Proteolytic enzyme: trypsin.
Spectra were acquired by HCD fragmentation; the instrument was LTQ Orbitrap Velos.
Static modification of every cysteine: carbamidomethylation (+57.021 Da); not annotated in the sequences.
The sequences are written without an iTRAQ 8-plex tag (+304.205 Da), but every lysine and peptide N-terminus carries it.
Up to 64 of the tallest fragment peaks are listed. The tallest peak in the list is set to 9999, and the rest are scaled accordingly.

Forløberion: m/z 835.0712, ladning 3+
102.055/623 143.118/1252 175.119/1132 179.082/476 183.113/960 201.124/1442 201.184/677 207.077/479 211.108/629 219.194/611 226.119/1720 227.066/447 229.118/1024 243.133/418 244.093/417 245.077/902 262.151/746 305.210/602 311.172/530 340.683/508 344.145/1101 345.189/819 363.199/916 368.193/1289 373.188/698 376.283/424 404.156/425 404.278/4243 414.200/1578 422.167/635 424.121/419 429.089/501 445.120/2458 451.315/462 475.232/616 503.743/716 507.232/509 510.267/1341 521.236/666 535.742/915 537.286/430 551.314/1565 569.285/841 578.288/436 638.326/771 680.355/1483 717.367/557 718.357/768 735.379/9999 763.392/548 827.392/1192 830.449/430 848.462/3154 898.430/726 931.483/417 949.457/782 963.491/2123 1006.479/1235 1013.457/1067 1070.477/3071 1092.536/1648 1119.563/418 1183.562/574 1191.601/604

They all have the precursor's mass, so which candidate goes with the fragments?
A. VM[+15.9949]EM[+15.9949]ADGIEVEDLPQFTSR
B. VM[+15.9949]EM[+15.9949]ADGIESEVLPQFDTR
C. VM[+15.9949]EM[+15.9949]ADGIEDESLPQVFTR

VM[+15.9949]EM[+15.9949]ADGIEVEDLPQFTSR, candidate A.

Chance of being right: 0.99
Assignments:
mz,ion
102.055,Imm-E
175.119,y1
201.124,int EV-CO
211.108,int EV-H2O
226.119,int PQ
227.066,int ED-H2O
229.118,int EV
243.133,int IE
244.093,int ADG
245.077,int ED
262.151,y2
305.210,cleaved tag
344.145,int VED
345.189,y3-H2O
363.199,y3
368.193,y6²⁺
373.188,int PQF
376.283,a1
404.278,b1
424.121,int M[+15.9949]EM[+15.9949]
510.267,y4
551.314,b2
638.326,y5
680.355,b3
717.367,y12²⁺
718.357,y6-NH3
735.379,y6
763.392,b4-CH4SO
827.392,b4
830.449,y7-H2O
848.462,y7
898.430,b5
949.457,b6-CH4SO
963.491,y8
1006.479,b7-CH4SO
1013.457,b6
1070.477,b7
1092.536,y9
1119.563,b8-CH4SO
1183.562,b8
1191.601,y10